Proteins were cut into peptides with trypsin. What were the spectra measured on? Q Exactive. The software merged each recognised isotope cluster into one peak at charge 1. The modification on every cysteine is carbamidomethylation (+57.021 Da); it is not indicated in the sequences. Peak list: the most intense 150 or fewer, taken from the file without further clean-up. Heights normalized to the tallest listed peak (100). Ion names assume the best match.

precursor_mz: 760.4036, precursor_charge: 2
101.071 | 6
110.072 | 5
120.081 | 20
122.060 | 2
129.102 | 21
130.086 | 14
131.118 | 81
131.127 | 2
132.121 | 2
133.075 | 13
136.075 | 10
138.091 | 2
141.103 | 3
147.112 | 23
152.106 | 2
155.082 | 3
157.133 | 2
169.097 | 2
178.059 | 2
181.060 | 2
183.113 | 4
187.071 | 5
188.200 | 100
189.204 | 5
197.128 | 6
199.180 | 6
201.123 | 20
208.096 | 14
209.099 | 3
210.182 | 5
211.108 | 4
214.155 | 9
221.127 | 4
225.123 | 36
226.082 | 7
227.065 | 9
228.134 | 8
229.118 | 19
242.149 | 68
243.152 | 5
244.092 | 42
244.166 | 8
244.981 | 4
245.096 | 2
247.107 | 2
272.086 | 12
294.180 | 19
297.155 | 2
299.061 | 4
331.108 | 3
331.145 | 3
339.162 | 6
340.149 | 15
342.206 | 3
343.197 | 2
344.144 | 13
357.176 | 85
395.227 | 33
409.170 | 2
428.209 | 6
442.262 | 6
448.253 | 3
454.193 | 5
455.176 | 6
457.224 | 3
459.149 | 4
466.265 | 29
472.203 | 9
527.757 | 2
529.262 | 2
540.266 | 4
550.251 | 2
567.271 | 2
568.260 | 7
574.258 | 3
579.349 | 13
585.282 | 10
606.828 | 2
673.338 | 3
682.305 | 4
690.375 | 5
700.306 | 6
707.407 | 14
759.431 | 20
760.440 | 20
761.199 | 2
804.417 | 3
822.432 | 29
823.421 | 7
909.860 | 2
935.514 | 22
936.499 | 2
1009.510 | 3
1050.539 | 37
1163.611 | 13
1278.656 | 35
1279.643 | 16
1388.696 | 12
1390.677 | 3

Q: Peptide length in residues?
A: Its length is 13 residues.

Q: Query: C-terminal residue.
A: Lysine (K)

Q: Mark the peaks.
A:
y1 +K: 147.11
y2 +F: 294.18
y3 +T: 395.23
y4 +A: 466.27
y5 +L: 579.35
y6 +Q: 707.41
y7 +D: 822.43
y8 +I: 935.51
y9 +D: 1050.54
y11 +DL: 1278.66
b2 +LQ: 242.15
b3 +D: 357.18
b5 +LD: 585.28
y1-H2O: 129.10
y1-NH3: 130.09
y4-H2O: 448.25
y6-NH3: 690.38
y7-H2O: 804.42
y12-H2O: 1388.70
b2-NH3: 225.12
b3-H2O: 339.16
b3-NH3: 340.15
b5-H2O: 567.27
b5-NH3: 568.26
a2: 214.16
internal DL-CO: 201.12
internal DL: 229.12
internal QD: 244.09
internal DLD: 344.14
internal QDLD: 472.20
Imm-Q: 101.07
Imm-F: 120.08
b2 M+1: 243.15
internal QD M+1: 245.10

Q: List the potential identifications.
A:
#1 LQDLDIDQLATFK, 99%